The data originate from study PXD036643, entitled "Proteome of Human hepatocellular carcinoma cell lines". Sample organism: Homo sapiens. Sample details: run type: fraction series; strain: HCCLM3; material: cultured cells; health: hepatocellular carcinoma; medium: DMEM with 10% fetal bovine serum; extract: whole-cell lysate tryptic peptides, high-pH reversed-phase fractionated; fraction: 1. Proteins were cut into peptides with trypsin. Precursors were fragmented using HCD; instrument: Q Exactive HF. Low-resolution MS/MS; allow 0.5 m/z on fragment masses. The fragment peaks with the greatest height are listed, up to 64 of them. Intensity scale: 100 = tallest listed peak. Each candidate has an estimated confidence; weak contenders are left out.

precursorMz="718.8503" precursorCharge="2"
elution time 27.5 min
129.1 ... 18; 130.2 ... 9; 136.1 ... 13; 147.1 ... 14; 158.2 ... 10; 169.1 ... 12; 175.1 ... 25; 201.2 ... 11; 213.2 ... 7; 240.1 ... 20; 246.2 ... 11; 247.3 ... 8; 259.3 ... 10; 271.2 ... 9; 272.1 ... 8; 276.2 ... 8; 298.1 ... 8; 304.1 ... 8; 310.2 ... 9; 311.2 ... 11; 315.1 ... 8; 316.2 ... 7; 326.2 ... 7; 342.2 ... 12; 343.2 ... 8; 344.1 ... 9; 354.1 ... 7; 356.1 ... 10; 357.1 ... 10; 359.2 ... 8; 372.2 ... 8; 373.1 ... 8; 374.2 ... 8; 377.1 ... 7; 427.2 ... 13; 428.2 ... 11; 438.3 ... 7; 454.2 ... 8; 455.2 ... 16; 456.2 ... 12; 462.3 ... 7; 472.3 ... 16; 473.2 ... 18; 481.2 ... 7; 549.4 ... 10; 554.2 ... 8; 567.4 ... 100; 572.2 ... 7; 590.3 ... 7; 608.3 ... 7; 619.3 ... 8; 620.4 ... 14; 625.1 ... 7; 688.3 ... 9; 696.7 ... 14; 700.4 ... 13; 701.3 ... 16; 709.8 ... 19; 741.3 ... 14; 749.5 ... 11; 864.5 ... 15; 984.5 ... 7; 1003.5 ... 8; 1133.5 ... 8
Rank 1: TSDLRDEASSVTR
Chance of being right: 0.99
Molecular formula: C56H97N19O25 | Calculated mass: 1435.6903 Da | Bonds covered: 8 of 12 | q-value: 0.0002 | Protein: Zinc finger CCCH domain-containing protein 18 (ZC3H18, Q86VM9) | Organism: Homo sapiens | Residues whose order the peaks leave open: T1-S2, L4-R5, S10-T12
Labelled peaks: 158.2 is y1-17 | 175.1 is y1 | 259.3 is y2-17 | 304.1 is b3 | 462.3 is y4 | 549.4 is y5 | 567.4 is y10^2+ | 620.4 is y6 | 625.1 is y11^2+ | 688.3 is b6 | 709.8 is p-18^2+ | 749.5 is y7 | 864.5 is y8 | 1003.5 is y9-17 | 1133.5 is y10